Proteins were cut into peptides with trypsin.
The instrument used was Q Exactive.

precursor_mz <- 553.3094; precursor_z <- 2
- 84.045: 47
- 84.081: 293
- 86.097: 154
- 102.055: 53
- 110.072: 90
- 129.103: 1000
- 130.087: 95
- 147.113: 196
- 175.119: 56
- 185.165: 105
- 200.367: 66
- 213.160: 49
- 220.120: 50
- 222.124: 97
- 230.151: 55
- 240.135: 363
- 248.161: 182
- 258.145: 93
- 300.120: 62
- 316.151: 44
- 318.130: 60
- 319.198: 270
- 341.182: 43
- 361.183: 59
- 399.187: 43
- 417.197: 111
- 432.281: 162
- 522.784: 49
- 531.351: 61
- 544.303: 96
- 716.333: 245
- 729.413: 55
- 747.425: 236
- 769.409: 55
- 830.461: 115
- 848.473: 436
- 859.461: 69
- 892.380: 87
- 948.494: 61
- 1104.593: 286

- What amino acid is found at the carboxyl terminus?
  The residue is lysine (K).

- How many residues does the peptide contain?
  Peptide length = 10 residues.

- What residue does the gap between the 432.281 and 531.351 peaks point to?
  For a gap of 99.070, the match is valine (V), with residue mass 99.068.

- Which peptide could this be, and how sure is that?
  EKTSEVIATK
How sure: 0.99
Other contenders: none

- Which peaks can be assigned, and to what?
    147.113 y1 +K
  248.161 y2 +T
  319.198 y3 +A
  432.281 y4 +I
  531.351 y5 +V
  747.425 y7 +SE
  848.473 y8 +T
  258.145 b2 +EK
  129.103 y1-H2O
  130.087 y1-NH3
  729.413 y7-H2O
  830.461 y8-H2O
  240.135 b2-H2O
  341.182 b3-H2O
  769.409 b7-H2O
  102.055 a1
  230.151 a2
  544.303 prec-H2O(2+)
  185.165 int VI-CO
  213.160 int VI
  300.120 int TSE-H2O
  316.151 int SEV
  318.130 int TSE
  417.197 int TSEV
  84.045 Imm-E-H2O
  84.081 Imm-K-NH3
  86.097 Imm-L/I

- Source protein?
  Helix-turn-helix domain-containing protein (FUT82_16235, A0A0B7H1F1, Treponema phagedenis), residues 134 to 143.

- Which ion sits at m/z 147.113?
  That's y1 at m/z 147.113, in other words the last residue (K), charge 1+.